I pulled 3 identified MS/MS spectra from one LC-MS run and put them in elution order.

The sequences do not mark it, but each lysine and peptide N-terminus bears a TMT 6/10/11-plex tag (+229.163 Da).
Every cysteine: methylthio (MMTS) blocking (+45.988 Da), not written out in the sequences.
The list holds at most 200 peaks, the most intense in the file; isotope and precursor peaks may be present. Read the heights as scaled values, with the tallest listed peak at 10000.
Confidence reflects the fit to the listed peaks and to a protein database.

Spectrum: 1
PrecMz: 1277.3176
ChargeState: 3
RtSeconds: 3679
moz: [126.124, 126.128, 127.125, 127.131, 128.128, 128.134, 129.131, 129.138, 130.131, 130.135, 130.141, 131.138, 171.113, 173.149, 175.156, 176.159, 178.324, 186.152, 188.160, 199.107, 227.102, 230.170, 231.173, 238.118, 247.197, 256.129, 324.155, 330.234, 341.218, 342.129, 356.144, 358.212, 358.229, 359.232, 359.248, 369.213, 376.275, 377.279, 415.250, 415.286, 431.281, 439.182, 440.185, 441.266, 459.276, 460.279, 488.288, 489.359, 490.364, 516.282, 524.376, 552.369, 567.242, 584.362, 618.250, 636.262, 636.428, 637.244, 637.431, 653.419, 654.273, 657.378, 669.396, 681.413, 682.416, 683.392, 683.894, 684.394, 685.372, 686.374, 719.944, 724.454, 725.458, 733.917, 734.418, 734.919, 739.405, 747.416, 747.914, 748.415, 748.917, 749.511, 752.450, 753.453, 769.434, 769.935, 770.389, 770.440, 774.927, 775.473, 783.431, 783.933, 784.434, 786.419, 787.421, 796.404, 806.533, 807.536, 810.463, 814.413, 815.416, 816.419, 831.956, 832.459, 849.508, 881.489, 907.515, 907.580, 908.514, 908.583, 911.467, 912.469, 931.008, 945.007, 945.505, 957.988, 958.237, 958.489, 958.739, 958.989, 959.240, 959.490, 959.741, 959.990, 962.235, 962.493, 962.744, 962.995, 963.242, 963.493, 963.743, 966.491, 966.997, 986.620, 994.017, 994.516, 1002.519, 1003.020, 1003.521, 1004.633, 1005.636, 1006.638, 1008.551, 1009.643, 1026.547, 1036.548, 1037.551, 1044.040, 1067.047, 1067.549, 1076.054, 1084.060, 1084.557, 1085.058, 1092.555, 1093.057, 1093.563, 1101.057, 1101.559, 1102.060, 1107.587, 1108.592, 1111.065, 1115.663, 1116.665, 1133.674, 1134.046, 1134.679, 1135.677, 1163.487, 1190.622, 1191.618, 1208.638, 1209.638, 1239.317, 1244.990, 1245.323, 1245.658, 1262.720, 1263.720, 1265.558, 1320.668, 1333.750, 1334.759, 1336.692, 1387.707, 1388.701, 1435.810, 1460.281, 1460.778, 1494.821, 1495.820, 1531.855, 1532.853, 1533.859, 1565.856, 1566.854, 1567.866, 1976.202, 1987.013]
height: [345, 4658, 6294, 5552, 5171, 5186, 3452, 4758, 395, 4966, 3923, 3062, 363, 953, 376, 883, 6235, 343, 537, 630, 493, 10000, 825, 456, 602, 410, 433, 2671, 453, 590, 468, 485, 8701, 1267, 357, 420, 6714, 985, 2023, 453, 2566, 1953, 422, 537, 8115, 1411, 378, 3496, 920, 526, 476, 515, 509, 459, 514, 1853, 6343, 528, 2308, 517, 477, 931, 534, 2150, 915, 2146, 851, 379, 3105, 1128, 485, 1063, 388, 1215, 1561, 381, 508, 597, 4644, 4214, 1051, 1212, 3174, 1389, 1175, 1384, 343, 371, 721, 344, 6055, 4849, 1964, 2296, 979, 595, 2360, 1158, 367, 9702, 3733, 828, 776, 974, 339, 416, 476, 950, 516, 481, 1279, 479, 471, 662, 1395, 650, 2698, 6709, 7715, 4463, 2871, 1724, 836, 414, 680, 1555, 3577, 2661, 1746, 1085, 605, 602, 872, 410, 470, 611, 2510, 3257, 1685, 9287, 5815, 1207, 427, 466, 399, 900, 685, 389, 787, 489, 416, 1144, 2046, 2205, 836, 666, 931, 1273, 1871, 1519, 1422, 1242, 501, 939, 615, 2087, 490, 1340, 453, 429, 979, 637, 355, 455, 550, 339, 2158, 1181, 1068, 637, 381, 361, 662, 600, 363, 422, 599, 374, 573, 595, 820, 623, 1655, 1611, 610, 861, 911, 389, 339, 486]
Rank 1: QTPEEPPKEAPPEDQS(+79.97)PTAEEPTGIFLK
Estimated confidence: 99%
Fragment ions: 126.124 [reporter ion], 126.128 [reporter ion], 127.125 [reporter ion], 127.131 [reporter ion], 128.128 [reporter ion], 128.134 [reporter ion], 129.131 [reporter ion], 129.138 [reporter ion], 130.131 [reporter ion], 130.135 [reporter ion], 130.141 [reporter ion], 131.138 [reporter ion], 171.113 [int GI], 199.107 [int TP], 227.102 [int PE], 230.170 [cleaved tag], 231.173 [cleaved tag iso1], 238.118 [int PTG-H2O], 256.129 [int PTG], 324.155 [int EPP], 330.234 [a1], 342.129 [int PED], 356.144 [int PEE], 358.229 [b1], 359.232 [b1 iso1], 359.248 [y1-NH3], 369.213 [int PTGI], 376.275 [y1], 377.279 [y1 iso1], 431.281 [a2], 439.182 [int PPED], 440.185 [int PPED iso1], 441.266 [b2-H2O], 459.276 [b2], 460.279 [b2 iso1], 489.359 [y2], 490.364 [y2 iso1], 516.282 [int PTGIF], 552.369 [int PPK], 567.242 [int PPEDQ], 584.362 [int PKE], 636.428 [y3], 637.431 [y3 iso1], 657.378 [a4], 681.413 [int EPPK], 682.416 [int EPPK iso1], 683.392 [b8^2], 683.894 [b8^2 iso1], 684.394 [b8^2 iso2], 685.372 [b4], 686.374 [b4 iso1], 739.405 [b9-NH3^2], 747.914 [b9^2], 748.415 [b9^2 iso1], 748.917 [b9^2 iso2], 749.511 [y4], 752.450 [int PPKEA], 753.453 [int PPKEA iso1], 783.431 [b10^2], 783.933 [b10^2 iso1], 784.434 [b10^2 iso2], 786.419 [a5], 787.421 [a5 iso1], 796.404 [b5-H2O], 806.533 [y5], 807.536 [y5 iso1], 814.413 [b5], 815.416 [b5 iso1], 816.419 [b5 iso2], 831.956 [b11^2], 832.459 [b11^2 iso1], 849.508 [int PPKEAP], 907.580 [y6], 908.583 [y6 iso1], 911.467 [b6], 912.469 [b6 iso1], 945.007 [b13^2], 945.505 [b13^2 iso1], 986.620 [y7-H2O], 1002.519 [b14^2], 1003.020 [b14^2 iso1], 1003.521 [b14^2 iso2], 1004.633 [y7], 1005.636 [y7 iso1], 1006.638 [y7 iso2], 1084.060 [y18-H3PO4^2], 1084.557 [y18-H3PO4^2 iso1], 1085.058 [y18-H3PO4^2 iso2], 1101.057 [b16-H3PO4^2], 1101.559 [b16-H3PO4^2 iso1], 1102.060 [b16-H3PO4^2 iso2], 1115.663 [y8-H2O], 1116.665 [y8-H2O iso1], 1133.674 [y8], 1134.679 [y8 iso1], 1135.677 [y8 iso2], 1262.720 [y9], 1263.720 [y9 iso1], 1333.750 [y10], 1334.759 [y10 iso1], 1494.821 [b9], 1495.820 [b9 iso1], 1531.855 [y12], 1532.853 [y12 iso1], 1533.859 [y12 iso2], 1565.856 [b10], 1566.854 [b10 iso1], 1567.866 [b10 iso2], 1987.013 [b14-NH3]

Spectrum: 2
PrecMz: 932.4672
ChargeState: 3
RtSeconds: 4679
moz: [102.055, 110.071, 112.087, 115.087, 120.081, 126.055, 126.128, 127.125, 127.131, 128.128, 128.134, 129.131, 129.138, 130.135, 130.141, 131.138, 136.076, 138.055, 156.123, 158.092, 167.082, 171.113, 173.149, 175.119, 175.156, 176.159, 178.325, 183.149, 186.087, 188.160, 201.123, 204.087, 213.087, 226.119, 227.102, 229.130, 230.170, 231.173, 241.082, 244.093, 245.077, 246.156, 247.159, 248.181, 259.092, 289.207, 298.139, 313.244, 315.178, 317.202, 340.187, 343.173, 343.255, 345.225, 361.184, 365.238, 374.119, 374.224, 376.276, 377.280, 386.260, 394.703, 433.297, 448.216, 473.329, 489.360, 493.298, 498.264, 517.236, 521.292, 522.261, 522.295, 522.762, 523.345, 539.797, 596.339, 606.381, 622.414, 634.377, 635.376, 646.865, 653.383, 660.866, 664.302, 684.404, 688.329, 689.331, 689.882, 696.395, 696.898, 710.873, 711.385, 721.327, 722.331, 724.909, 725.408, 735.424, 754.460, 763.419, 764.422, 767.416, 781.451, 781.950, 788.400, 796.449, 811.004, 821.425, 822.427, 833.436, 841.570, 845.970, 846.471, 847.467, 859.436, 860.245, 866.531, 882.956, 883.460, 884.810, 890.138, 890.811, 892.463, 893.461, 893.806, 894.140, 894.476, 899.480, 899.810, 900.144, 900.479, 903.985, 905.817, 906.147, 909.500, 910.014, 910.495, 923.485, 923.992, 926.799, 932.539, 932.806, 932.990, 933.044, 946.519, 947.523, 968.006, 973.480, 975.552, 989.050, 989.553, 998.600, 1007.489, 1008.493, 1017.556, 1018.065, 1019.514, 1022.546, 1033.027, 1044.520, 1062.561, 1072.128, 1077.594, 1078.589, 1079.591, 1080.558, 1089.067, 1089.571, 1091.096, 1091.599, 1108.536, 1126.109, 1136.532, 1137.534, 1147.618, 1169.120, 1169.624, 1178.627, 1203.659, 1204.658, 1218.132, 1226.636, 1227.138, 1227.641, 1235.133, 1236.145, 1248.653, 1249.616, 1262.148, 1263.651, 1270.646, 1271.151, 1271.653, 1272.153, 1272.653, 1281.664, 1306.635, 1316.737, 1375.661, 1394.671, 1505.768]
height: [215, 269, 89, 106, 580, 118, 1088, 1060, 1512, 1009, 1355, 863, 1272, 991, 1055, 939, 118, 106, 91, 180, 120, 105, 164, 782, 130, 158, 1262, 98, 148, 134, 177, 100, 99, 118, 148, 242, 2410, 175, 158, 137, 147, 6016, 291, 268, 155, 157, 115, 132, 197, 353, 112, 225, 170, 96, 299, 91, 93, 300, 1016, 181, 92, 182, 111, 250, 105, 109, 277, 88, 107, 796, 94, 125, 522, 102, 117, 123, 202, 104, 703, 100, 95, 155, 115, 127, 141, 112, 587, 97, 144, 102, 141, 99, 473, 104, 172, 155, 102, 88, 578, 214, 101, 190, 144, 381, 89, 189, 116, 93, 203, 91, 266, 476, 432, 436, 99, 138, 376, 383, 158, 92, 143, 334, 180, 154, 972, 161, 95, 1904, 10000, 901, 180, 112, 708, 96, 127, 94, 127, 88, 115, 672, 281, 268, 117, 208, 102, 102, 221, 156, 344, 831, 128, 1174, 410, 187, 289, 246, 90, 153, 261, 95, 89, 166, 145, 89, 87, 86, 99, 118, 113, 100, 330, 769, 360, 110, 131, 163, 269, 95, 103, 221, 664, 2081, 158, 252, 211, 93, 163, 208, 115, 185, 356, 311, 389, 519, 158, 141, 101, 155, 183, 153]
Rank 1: SGFIEEDELGSILKGFS(+79.97)SDAR
Estimated confidence: 90%
Next best: SGFIEEDELGSILKGFSS(+79.97)DAR, probability 10%
The doubt is over which residue is modified.
Fragment ions for the leading candidate: 102.055 [E immonium], 112.087 [R-NH3 immonium], 120.081 [F immonium], 126.128 [reporter ion], 127.125 [reporter ion], 127.131 [reporter ion], 128.128 [reporter ion], 128.134 [reporter ion], 129.131 [reporter ion], 129.138 [reporter ion], 130.135 [reporter ion], 130.141 [reporter ion], 131.138 [reporter ion], 158.092 [y1-NH3], 175.119 [y1], 229.130 [y2-NH3], 230.170 [cleaved tag], 231.173 [cleaved tag iso1], 246.156 [y2], 247.159 [y2 iso1], 289.207 [a1], 317.202 [b1], 343.173 [y3-H2O], 361.184 [y3], 374.119 [int EED], 374.224 [b2], 448.216 [y4], 493.298 [a3], 517.236 [y5-H3PO4], 521.292 [b3], 522.295 [b3 iso1], 539.797 [y8-H3PO4^2], 596.339 [y9-H3PO4^2], 606.381 [a4], 634.377 [b4], 635.376 [b4 iso1], 664.302 [y6-H3PO4], 696.395 [y11-H3PO4^2], 696.898 [y11-H3PO4^2 iso1], 721.327 [y7-H3PO4], 722.331 [y7-H3PO4 iso1], 724.909 [y12-H3PO4^2], 725.408 [y12-H3PO4^2 iso1], 735.424 [a5], 763.419 [b5], 764.422 [b5 iso1], 781.451 [y13-H3PO4^2], 781.950 [y13-H3PO4^2 iso1], 821.425 [y13-H2O^2], 845.970 [y14-H3PO4^2], 846.471 [y14-H3PO4^2 iso1], 892.463 [b6], 893.461 [b6 iso1], 899.810 [precursor-H3PO4^3], 926.799 [precursor-NH3^3], 968.006 [y16-H3PO4^2], 989.050 [b14^2], 1007.489 [b7], 1008.493 [b7 iso1], 1017.556 [b15^2], 1018.065 [b15^2 iso1], 1089.067 [y18-H3PO4^2], 1089.571 [y18-H3PO4^2 iso1], 1091.096 [b16^2], 1091.599 [b16^2 iso1], 1108.536 [a8], 1136.532 [b8], 1137.534 [b8 iso1], 1169.120 [b18-H3PO4^2], 1169.624 [b18-H3PO4^2 iso1], 1226.636 [b19-H3PO4^2], 1249.616 [b9], 1262.148 [b20-H3PO4^2], 1306.635 [b10], 1375.661 [b11-H2O]

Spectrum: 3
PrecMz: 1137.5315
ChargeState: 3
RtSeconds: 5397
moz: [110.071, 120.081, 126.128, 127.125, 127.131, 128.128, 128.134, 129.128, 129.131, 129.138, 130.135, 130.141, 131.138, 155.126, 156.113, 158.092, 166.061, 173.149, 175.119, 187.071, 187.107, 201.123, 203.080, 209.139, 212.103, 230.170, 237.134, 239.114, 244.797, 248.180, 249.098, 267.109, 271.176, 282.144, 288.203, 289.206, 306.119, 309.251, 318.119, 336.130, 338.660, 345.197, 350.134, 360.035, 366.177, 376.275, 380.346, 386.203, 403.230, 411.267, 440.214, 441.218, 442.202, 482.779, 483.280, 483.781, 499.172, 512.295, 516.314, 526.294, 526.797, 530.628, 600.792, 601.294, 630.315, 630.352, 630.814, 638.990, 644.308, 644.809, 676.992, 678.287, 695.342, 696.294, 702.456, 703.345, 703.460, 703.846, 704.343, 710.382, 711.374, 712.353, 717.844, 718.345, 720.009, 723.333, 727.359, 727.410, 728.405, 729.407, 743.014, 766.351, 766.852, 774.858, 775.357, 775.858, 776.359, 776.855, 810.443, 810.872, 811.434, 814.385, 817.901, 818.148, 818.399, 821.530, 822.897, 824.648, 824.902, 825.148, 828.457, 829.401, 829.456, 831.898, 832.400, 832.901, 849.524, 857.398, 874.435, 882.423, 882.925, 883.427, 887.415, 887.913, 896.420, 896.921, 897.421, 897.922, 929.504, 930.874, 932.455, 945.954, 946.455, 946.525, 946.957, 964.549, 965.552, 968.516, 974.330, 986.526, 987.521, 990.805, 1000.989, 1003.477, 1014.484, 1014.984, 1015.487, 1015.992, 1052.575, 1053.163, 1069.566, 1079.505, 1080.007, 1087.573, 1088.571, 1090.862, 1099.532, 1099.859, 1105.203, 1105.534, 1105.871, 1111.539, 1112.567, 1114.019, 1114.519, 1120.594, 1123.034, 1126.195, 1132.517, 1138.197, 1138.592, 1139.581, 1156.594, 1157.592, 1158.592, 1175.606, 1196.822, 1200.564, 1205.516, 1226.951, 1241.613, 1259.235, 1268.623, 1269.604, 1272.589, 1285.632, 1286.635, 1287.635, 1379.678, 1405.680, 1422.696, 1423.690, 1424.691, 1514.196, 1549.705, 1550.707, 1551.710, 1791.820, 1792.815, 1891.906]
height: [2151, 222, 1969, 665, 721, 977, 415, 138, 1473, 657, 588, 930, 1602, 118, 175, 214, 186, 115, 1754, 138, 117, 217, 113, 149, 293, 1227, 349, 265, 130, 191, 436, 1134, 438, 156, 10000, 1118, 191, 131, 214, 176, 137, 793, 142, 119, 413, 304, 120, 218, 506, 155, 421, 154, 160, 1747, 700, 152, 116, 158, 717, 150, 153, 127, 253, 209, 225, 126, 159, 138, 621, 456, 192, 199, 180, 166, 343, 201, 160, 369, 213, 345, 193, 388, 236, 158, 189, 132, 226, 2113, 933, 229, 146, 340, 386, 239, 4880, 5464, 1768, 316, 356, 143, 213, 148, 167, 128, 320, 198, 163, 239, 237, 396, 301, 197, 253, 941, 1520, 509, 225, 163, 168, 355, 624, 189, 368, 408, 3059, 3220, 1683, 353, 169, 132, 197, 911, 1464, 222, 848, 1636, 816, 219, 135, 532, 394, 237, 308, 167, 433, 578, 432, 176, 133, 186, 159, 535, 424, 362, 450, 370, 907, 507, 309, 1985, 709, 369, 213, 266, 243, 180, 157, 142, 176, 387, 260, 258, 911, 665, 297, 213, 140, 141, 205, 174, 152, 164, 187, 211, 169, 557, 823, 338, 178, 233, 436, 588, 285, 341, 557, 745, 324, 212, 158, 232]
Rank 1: DKFDSCSFDLEVHES(+79.97)TGTTPNIDIR
Estimated confidence: 95%
Fragment ions: 110.071 [H immonium], 120.081 [F immonium], 126.128 [reporter ion], 127.125 [reporter ion], 127.131 [reporter ion], 128.128 [reporter ion], 128.134 [reporter ion], 129.128 [reporter ion], 129.131 [reporter ion], 129.138 [reporter ion], 130.135 [reporter ion], 130.141 [reporter ion], 131.138 [reporter ion], 158.092 [y1-NH3], 175.119 [y1], 209.139 [int VH-CO], 212.103 [int PN], 230.170 [cleaved tag], 237.134 [int VH], 239.114 [int HE-CO], 249.098 [int HE-H2O], 267.109 [int HE], 271.176 [y2-NH3], 288.203 [y2], 289.206 [y2 iso1], 345.197 [b1], 350.134 [int FDS], 366.177 [int EVH], 386.203 [y3-NH3], 403.230 [y3], 440.214 [int PNID], 441.218 [int PNID iso1], 482.779 [b4^2], 483.280 [b4^2 iso1], 483.781 [b4^2 iso2], 516.314 [y4], 526.294 [b5^2], 526.797 [b5^2 iso1], 600.792 [b6^2], 601.294 [b6^2 iso1], 630.352 [y5], 644.308 [b7^2], 644.809 [b7^2 iso1], 702.456 [b2], 703.460 [b2 iso1], 710.382 [y6-NH3], 717.844 [b8^2], 718.345 [b8^2 iso1], 727.410 [y6], 766.351 [b9-H2O^2], 766.852 [b9-H2O^2 iso1], 775.357 [b9^2], 775.858 [b9^2 iso1], 776.359 [b9^2 iso2], 776.855 [b9^2 iso3], 810.443 [y7-H2O], 811.434 [y7-NH3], 821.530 [a3], 822.897 [b10-H2O^2], 828.457 [y7], 829.456 [y7 iso1], 831.898 [b10^2], 832.400 [b10^2 iso1], 832.901 [b10^2 iso2], 849.524 [b3], 887.415 [b11-H2O^2], 887.913 [b11-H2O^2 iso1], 896.420 [b11^2], 896.921 [b11^2 iso1], 897.421 [b11^2 iso2], 897.922 [b11^2 iso3], 929.504 [y8], 945.954 [b12^2], 946.455 [b12^2 iso1], 946.957 [b12^2 iso2], 964.549 [b4], 965.552 [b4 iso1], 968.516 [y9-H2O], 986.526 [y9], 987.521 [y9 iso1], 1014.484 [b13^2], 1014.984 [b13^2 iso1], 1015.487 [b13^2 iso2], 1015.992 [b13^2 iso3], 1069.566 [y10-H2O], 1087.573 [y10], 1088.571 [y10 iso1], 1156.594 [y11-H3PO4], 1157.592 [y11-H3PO4 iso1], 1158.592 [y11-H3PO4 iso2], 1269.604 [b7-H2O], 1285.632 [y12-H3PO4], 1286.635 [y12-H3PO4 iso1], 1287.635 [y12-H3PO4 iso2], 1422.696 [y13-H3PO4], 1423.690 [y13-H3PO4 iso1], 1424.691 [y13-H3PO4 iso2], 1549.705 [b9], 1550.707 [b9 iso1], 1551.710 [b9 iso2], 1791.820 [b11], 1792.815 [b11 iso1]

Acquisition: Organism(s): Mus musculus. Conditions of this sample: strain: C57BL/6J; material: quadriceps muscle; extract: TiO2 phosphopeptide enrichment (acetyl-lysine flow-through); sex: male; mixed groups: young, aged, aged + Corylin, pooled reference. Enzymatic digestion was performed using trypsin. The instrument in this experiment was Orbitrap Fusion Lumos.